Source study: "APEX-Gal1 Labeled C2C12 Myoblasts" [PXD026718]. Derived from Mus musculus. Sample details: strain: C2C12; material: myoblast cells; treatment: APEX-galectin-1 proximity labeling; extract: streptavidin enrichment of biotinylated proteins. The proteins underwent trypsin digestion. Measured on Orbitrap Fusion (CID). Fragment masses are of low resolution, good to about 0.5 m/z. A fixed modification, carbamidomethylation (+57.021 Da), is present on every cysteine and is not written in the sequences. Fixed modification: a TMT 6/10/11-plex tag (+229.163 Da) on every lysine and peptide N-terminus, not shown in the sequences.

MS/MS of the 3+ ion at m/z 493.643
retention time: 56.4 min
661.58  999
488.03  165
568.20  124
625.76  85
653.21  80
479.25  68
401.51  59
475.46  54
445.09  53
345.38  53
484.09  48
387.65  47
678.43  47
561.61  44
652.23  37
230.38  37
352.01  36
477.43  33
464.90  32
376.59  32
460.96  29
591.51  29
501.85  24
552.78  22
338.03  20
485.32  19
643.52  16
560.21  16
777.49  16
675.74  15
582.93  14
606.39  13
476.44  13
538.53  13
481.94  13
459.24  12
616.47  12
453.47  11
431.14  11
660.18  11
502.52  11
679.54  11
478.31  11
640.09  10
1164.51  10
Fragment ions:
y1: 376.59
y2: 477.43
y3: 591.51
y4: 678.43
y6^2: 568.20
b1: 345.38
b2^2: 352.01
b3^2: 401.51
b4^2: 445.09
b5^2: 501.85
b6^2: 552.78
y4-NH3: 661.58
prec-H2O^3: 488.03
y2 13C: 478.31
y4 13C: 679.54
Plausible peptides:
- DKVSNTK [very high]
Modified residues: only the fixed ones; Formula: C56[13C]12H118N13[15N]3O19; Monoisotopic mass: 1477.9073 Da; Share of listed intensity explained: 67%; Backbone bonds with an ion: 6 of 6; Precursor neutral mass: 1477.907 Da